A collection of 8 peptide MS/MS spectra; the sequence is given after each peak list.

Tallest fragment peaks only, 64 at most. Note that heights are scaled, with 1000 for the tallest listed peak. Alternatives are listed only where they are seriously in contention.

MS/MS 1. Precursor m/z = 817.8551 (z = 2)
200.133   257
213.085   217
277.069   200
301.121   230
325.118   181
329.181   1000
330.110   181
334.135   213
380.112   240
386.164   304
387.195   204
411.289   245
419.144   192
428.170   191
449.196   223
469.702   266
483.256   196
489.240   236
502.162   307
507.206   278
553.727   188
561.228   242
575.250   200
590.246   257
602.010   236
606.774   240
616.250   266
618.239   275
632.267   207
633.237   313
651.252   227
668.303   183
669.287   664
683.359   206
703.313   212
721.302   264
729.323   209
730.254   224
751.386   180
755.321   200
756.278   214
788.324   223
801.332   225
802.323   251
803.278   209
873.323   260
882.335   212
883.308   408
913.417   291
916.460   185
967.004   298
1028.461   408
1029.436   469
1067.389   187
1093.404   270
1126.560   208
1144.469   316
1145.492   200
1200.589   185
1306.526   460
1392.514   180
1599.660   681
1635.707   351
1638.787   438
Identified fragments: 669.287 (y5); 913.417 (y7 +LM); 1028.461 (y8 +D); 1306.526 (y10 +YD); 329.181 (b3 +SQL); 590.246 (b5-NH3)
Call: SQLYDDLMDEFMK
Certainty: 0.90
Competing matches: none
Chemical formula: C71H107N15O25S2
Matched intensity: 18%
Protein's organism: Mus musculus
Residues the ladder does not order: S1-L3, Y4-D5, L7-M8, D9-K13

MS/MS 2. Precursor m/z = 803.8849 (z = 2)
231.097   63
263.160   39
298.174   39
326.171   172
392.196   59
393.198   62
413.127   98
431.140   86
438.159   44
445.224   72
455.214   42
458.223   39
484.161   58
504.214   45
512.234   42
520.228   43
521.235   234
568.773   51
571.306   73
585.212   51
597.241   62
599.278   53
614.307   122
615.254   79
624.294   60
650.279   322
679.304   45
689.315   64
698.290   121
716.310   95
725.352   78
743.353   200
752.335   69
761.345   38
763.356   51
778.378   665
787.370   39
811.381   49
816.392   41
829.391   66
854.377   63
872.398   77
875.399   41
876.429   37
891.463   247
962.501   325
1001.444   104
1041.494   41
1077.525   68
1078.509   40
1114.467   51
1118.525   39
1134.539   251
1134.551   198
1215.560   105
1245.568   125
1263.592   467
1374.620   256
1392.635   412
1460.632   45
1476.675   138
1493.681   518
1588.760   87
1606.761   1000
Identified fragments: 392.196 (y3 +MNK); 521.235 (y4 +E); 650.279 (y5 +E); 778.378 (y6 +K); 891.463 (y7 +L); 962.501 (y8 +A); 1077.525 (y9 +D); 1134.551 (y10 +G); 1263.592 (y11 +E); 1392.635 (y12 +E); 1493.681 (y13 +T); 716.310 (b7); 829.391 (b8 +L); 504.214 (y4-NH3); 761.345 (y6-NH3); 1245.568 (y11-H2O); 1374.620 (y12-H2O); 326.171 (b3-H2O); 455.214 (b4-H2O); 512.234 (b5-H2O); 811.381 (b8-H2O); 599.278 (b11-H2O^2+); 1606.761 (precursor); 231.097 (internal-TE); 431.140 (internal-EEGD)
Call: LTEEGDALKEEMNK
Certainty: 0.99
Competing matches: none
Chemical formula: C66H111N17O27S
Matched intensity: 67%
Protein's organism: Mus musculus
Residues the ladder does not order: M12-K14

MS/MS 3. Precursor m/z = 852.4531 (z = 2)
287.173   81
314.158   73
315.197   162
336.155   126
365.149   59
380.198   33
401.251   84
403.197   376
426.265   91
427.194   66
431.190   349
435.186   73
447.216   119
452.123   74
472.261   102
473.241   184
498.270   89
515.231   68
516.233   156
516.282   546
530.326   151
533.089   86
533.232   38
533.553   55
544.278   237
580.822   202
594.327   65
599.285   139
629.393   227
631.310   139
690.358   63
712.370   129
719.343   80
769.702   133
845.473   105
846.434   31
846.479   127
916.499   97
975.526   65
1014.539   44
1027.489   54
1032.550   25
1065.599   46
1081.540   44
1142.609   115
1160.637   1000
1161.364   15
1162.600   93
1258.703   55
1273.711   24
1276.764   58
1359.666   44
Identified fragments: 315.197 (y3 +PAK); 530.326 (y5 +SK); 629.393 (y6 +V); 845.473 (y8 +SE); 1160.637 (y11 +PAF); 580.822 (y11^2+); 1273.711 (y12 +I); 431.190 (b4); 544.278 (b5 +I); 712.370 (b7 +PA); 426.265 (y4-NH3); 975.526 (y9-NH3); 1142.609 (y11-H2O); 403.197 (a4); 516.282 (a5); 435.186 (internal-AFSE); 473.241 (internal-PDFI); 631.310 (internal-PAFSEV)
Call: APDFIPAFSEVSKPAK
Certainty: 0.90
Competing matches: none
Chemical formula: C80H122N18O23
Matched intensity: 62%
Protein's organism: Mus musculus
Residues the ladder does not order: A1-F4, P6-A7, S9-E10, S12-K13, P14-K16

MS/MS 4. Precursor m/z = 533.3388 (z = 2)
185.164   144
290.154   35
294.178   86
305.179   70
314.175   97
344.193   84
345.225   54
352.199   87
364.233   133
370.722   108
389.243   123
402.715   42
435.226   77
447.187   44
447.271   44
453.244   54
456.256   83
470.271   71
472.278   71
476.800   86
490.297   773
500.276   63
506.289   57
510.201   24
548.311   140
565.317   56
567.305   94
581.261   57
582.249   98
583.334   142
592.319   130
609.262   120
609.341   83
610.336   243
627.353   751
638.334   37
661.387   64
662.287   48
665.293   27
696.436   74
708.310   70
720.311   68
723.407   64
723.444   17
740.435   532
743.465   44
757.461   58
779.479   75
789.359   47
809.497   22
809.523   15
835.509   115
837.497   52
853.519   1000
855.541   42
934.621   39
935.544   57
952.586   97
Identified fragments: 389.243 (y3 +TIR); 490.297 (y4 +T); 627.353 (y5 +H); 740.435 (y6 +L); 370.722 (y6^2+); 853.519 (y7 +L); 952.586 (y8 +V); 476.800 (y8^2+); 609.341 (y5-H2O); 305.179 (y5-H2O^2+); 723.407 (y6-NH3); 835.509 (y7-H2O); 185.164 (a2); 364.233 (internal-LLH); 453.244 (internal-LHTT)
Call: LVLLHTTIR
Certainty: 0.99
Competing matches: none
Chemical formula: C49H88N14O12
Matched intensity: 58%
Protein's organism: Mus musculus
Residues the ladder does not order: T7-R9

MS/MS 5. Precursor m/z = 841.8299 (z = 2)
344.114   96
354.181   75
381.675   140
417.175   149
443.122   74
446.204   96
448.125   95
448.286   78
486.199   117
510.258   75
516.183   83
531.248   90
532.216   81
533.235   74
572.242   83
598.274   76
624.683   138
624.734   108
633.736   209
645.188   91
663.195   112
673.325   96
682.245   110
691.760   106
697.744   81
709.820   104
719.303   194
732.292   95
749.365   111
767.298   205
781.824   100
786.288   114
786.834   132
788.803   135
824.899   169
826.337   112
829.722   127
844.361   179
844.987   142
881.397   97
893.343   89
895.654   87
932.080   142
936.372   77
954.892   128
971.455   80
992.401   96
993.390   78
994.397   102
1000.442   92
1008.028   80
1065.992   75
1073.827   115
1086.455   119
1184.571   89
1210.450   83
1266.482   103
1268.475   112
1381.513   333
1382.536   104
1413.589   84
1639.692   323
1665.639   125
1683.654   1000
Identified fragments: 719.303 (y6); 992.401 (y9 +GDT); 1266.482 (y12 +GGC[+57.0215]); 633.736 (y12^2+); 1381.513 (y13 +D); 417.175 (b4); 624.734 (y12-H2O^2+); 682.245 (y13-H2O^2+); 732.292 (y14-NH3^2+); 767.298 (y15-H2O^2+)
Call: MAVDGGC[+57.0215]GDTGDWEGR
Certainty: 0.90
Competing matches: none
Chemical formula: C66H99N21O27S2
Matched intensity: 19%
Protein's organism: Mus musculus
Residues the ladder does not order: M1-V3, G5-C7, G8-T10, G11-R16

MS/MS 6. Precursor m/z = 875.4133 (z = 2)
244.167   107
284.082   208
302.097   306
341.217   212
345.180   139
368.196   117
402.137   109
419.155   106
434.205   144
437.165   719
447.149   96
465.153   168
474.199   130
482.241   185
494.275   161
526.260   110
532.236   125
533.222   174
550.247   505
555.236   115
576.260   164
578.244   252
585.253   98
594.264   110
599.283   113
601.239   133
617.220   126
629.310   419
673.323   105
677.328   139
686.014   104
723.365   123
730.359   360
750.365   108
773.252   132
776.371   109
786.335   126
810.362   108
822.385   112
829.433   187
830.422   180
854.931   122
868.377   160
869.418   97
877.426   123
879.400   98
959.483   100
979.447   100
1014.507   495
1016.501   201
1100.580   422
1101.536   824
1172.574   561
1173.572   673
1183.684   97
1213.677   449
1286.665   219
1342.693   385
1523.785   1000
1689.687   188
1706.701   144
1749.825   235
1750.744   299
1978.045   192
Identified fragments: 482.241 (y4); 629.310 (y5 +F); 730.359 (y6 +T); 829.433 (y7 +V); 1014.507 (y9 +GQ); 1101.536 (y10 +S); 1172.574 (y11 +A); 302.097 (b3 +EGD); 578.244 (b5 +YI); 447.149 (b4-H2O); 550.247 (a5); 1173.572 (y11 isotope)
Call: EGDYIASGQVTFMGFK
Certainty: 0.99
Competing matches: none
Chemical formula: C79H116N18O25S
Matched intensity: 34%
Protein's organism: Mus musculus
Residues the ladder does not order: E1-D3, Y4-I5, G8-Q9, M13-K16

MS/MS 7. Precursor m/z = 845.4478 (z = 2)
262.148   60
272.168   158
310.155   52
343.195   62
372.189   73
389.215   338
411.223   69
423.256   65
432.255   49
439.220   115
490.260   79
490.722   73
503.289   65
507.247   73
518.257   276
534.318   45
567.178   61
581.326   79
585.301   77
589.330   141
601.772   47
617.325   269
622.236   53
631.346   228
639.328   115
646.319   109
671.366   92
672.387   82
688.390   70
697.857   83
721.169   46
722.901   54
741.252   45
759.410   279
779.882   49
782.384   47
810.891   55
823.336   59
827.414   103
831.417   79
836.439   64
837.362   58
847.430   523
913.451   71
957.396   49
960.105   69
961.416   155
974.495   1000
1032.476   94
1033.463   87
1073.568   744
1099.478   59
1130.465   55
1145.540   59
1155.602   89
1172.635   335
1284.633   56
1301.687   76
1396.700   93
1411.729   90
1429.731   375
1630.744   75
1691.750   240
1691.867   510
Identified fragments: 262.148 (y2 +SR); 432.255 (y4 +AV); 503.289 (y5 +A); 631.346 (y6 +Q); 759.410 (y7 +Q); 974.495 (y9 +QS); 1073.568 (y10 +V); 1172.635 (y11 +V); 1301.687 (y12 +E); 1429.731 (y13 +Q); 389.215 (b3 +FIQ); 518.257 (b4 +E); 617.325 (b5 +V); 1155.602 (y11-NH3); 1284.633 (y12-NH3); 372.189 (b3-NH3); 827.414 (b7-NH3); 1411.729 (b13-NH3); 490.260 (a4); 589.330 (a5); 836.439 (precursor-H2O^2+)
Call: FIQEVVQSQQAAVSR
Certainty: 0.99
Competing matches: none
Chemical formula: C73H120N22O24
Matched intensity: 53%
Protein's organism: Mus musculus
Residues the ladder does not order: F1-I2, Q7-S8, A12-V13, S14-R15

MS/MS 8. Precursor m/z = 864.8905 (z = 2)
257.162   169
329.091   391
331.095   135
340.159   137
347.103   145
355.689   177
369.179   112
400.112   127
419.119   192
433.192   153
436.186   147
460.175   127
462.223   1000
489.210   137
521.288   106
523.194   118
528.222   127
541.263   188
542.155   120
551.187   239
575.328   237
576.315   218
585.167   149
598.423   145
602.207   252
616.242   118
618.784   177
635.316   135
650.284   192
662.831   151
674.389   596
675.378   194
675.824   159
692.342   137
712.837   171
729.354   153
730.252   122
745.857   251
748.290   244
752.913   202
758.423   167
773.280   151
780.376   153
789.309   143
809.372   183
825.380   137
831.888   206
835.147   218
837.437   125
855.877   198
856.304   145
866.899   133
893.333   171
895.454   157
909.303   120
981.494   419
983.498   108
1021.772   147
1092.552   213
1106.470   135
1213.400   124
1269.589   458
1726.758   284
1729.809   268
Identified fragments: 462.223 (y4); 674.389 (y6 +VL); 837.437 (y7 +Y); 981.494 (y9 +SG); 1269.589 (y11 +C[+57.0215]Q); 347.103 (b3 +EGC[+57.0215]); 748.290 (b6 +IC[+57.0215]Q); 1092.552 (y10-NH3); 329.091 (b3-H2O); 602.207 (b5-H2O); 730.252 (b6-H2O); 855.877 (precursor-H2O^2+); 436.186 (internal-QSGY); 489.210 (internal-IC[+57.0215]QS)
Call: EGC[+57.0215]IC[+57.0215]QSGYVLSNNK
Certainty: 0.90
Competing matches: none
Chemical formula: C70H113N21O26S2
Matched intensity: 35%
Residues the ladder does not order: E1-C3, C5-Q6, S7-G8, V10-L11, S12-K15

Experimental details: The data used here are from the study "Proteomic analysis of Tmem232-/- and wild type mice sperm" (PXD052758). The sample under study is from Mus musculus. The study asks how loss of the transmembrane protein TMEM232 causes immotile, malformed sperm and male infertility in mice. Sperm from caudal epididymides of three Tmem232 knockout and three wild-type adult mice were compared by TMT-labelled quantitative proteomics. Digest: trypsin. For these measurements the instrument was timsTOF Pro. Processing: isotope clusters collapsed and converted to charge 1; other peaks left as measured.